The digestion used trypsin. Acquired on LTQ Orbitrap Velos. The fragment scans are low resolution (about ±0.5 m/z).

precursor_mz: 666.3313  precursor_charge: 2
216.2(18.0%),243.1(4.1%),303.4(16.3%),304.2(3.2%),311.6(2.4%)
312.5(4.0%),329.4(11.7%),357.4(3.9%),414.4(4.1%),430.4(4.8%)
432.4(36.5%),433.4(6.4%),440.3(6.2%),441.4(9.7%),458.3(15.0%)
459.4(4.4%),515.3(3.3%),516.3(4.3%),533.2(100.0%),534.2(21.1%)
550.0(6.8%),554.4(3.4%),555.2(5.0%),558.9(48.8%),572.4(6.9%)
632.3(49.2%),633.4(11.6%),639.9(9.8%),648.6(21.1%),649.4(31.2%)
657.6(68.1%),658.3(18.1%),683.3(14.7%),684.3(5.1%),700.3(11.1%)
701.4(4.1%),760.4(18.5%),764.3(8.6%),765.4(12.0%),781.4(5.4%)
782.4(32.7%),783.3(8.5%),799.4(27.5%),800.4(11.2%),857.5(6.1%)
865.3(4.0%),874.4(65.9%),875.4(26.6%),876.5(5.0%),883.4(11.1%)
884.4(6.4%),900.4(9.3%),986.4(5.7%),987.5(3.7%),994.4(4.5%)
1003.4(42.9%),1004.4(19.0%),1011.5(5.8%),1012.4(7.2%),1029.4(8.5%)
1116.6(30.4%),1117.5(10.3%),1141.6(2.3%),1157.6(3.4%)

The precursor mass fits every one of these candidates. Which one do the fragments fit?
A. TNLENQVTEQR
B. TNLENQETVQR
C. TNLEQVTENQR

TNLENQVTEQR, candidate A. Matches (b and y ions) = 18 for A, 14 for B and 10 for C.

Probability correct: 99%
Matched peaks: 533.2 (y4), 657.6 (precursor-H2O++), 874.4 (y7), 632.3 (y5), 558.9 (y9++), 1003.4 (y8), 432.4 (y3), 782.4 (b7-NH3), 1116.6 (y9), 799.4 (b7), 875.4 (y7 iso1), 534.2 (y4 iso1), 1004.4 (y8 iso1), 760.4 (y6), 216.2 (b2), 303.4 (y2), 458.3 (b4), 683.3 (b6-NH3), 633.4 (y5 iso1), 800.4 (b7 iso1), 700.3 (b6), 883.4 (b8-NH3), 1117.5 (y9 iso1), 441.4 (b4-NH3), 900.4 (b8), 783.3 (b7-NH3 iso1), 1029.4 (b9), 1012.4 (b9-NH3), 572.4 (b5), 433.4 (y3 iso1), 884.4 (b8-NH3 iso1), 440.3 (b4-H2O), 857.5 (y7-NH3), 1011.5 (b9-H2O), 986.4 (y8-NH3), 781.4 (b7-H2O), 684.3 (b6-NH3 iso1), 555.2 (b5-NH3), 430.4 (a4), 459.4 (b4 iso1), 516.3 (y4-NH3), 701.4 (b6 iso1), 414.4 (y3-H2O), 987.5 (y8-NH3 iso1), 1157.6 (b10), 554.4 (b5-H2O), 515.3 (y4-H2O)